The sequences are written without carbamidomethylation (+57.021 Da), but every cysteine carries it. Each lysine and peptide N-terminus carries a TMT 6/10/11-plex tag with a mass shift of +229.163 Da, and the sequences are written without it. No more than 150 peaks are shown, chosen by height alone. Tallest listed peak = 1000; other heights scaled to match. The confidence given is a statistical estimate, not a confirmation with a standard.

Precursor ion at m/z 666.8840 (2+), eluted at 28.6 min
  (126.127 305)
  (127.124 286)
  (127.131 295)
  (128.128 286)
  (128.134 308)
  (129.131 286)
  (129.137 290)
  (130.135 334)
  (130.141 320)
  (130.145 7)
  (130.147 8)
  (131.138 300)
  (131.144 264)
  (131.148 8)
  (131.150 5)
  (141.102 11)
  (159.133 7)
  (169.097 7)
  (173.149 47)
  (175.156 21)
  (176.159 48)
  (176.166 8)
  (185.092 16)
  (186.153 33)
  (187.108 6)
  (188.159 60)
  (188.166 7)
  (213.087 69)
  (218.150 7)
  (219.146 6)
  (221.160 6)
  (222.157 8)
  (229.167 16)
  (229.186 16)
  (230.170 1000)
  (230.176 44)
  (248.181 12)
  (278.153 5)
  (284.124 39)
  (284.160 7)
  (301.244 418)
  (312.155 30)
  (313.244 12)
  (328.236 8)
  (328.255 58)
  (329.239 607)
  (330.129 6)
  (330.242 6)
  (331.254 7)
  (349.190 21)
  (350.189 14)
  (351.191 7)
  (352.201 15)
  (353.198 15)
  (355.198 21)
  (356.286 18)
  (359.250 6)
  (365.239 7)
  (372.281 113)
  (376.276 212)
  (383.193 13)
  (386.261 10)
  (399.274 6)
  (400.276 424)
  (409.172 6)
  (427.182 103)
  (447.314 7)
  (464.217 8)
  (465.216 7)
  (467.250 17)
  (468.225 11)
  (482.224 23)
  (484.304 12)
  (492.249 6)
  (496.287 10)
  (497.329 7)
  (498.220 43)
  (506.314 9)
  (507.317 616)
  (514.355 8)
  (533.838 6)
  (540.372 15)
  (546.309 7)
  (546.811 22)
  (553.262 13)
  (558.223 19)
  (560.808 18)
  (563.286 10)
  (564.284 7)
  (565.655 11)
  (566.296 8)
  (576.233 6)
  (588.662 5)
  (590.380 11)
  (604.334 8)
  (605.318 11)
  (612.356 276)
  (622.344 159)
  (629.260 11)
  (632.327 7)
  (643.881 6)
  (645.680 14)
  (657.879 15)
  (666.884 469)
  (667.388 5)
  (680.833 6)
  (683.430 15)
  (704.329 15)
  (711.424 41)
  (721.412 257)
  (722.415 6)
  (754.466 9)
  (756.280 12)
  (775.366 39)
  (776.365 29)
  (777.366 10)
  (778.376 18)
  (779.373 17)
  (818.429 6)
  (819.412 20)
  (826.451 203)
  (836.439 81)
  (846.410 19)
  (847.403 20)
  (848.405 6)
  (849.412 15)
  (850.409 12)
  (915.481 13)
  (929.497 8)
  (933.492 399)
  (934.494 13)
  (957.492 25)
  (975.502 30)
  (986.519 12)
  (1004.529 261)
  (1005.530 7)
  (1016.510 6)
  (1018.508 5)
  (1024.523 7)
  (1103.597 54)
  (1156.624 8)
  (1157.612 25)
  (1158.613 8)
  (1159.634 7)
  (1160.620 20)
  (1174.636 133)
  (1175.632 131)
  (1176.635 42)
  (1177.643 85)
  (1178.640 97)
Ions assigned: 376.276 = y1, 507.317 = y2, 622.344 = y3, 721.412 = y4, 836.439 = y5, 933.492 = y6, 467.250 = y6²⁺, 1004.529 = y7, 329.239 = b1, 400.276 = b2, 497.329 = b3, 612.356 = b4, 711.424 = b5, 826.451 = b6, 957.492 = b7, 359.250 = y1-NH3, 604.334 = y3-H2O, 605.318 = y3-NH3, 352.201 = y4-H2O²⁺, 818.429 = y5-H2O, 819.412 = y5-NH3, 915.481 = y6-H2O, 986.519 = y7-H2O, 301.244 = a1, 372.281 = a2, 683.430 = a5, 929.497 = a7, 657.879 = precursor-H2O²⁺, 666.884 = precursor²⁺, 141.102 = internal AP-CO, 169.097 = internal AP, 185.092 = internal PD-CO, 213.087 = internal PD, 284.124 = internal APD, 312.155 = internal PDV, 330.129 = internal DVD, 383.193 = internal APDV, 427.182 = internal PDVD, 558.223 = internal PDVDM, 230.170 = whole tag, 126.127 = tag reporter, 127.124 = tag reporter, 127.131 = tag reporter, 128.128 = tag reporter, 128.134 = tag reporter, 129.131 = tag reporter, 129.137 = tag reporter, 130.135 = tag reporter, 130.141 = tag reporter, 130.145 = tag reporter, 130.147 = tag reporter, 131.138 = tag reporter, 131.144 = tag reporter, 131.148 = tag reporter, 131.150 = tag reporter, 330.242 = b1+i, 667.388 = precursor²⁺+i, 722.415 = y4+i, 934.494 = y6+i, 1005.530 = y7+i
Possible identities:
1. VAPDVDMK (almost certain, 99%)
Formula: C53[13C]8H103N11[15N]2O17S; Calculated monoisotopic mass: 1331.7525 Da; Explained intensity: 84%; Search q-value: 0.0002; Order not shown by the fragments: none

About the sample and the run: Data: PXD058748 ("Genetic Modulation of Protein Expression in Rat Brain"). The sample was sourced from Rattus norvegicus. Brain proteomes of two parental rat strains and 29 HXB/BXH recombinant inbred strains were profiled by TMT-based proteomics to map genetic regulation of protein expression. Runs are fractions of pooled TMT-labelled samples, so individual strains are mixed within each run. Experimental condition: material: whole brain. The digesting enzyme was trypsin. Spectra were recorded on Orbitrap Fusion using HCD fragmentation.